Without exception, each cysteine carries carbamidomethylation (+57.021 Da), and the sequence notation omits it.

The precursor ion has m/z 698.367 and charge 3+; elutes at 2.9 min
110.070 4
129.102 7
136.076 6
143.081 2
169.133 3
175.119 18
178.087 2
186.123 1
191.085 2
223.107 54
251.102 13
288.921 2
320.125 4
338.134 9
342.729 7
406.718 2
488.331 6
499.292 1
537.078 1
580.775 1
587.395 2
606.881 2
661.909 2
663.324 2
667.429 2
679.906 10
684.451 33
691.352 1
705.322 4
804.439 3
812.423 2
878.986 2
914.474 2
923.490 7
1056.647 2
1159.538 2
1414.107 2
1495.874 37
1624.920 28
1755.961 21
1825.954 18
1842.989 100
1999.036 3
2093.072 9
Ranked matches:
1. SYSMEHFRWGKPVGKKR - 99%
Mods: none | Formula: C95H145N29O23S | Intensity explained: 88% | Cleavages seen: 9 of 16 | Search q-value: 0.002 | Protein: Pro-opiomelanocortin (Pomc, P01193) | Species: Mus musculus | Observed mass: 2092.079 Da | Stretches of unproven order: S1-Y2, F7-K11, G14-K16
Fragment annotation: y15 at 1842.989, a2 at 223.107, y12 at 1495.874, y6 at 684.451, y13 at 1624.920, y14 at 1755.961, y1 at 175.119, y15-NH3 at 1825.954, b2 at 251.102, y11++ at 679.906, parent at 2093.072, b3 at 338.134, y6++ at 342.729, Y immonium at 136.076, y4 at 488.331, H immonium at 110.070, b11++ at 705.322, b3-H2O at 320.125, y13-NH3++ at 804.439, y5 at 587.395, y6-NH3 at 667.429, int(GK) at 186.123

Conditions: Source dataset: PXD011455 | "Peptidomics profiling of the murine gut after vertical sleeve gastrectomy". Taxon: Mus musculus. The sample: extract: 80% acetonitrile supernatant, HLB solid phase extraction, reduced and alkylated peptides. The spectra come from peptides that were not subjected to protease digestion. Data were collected on Q Exactive.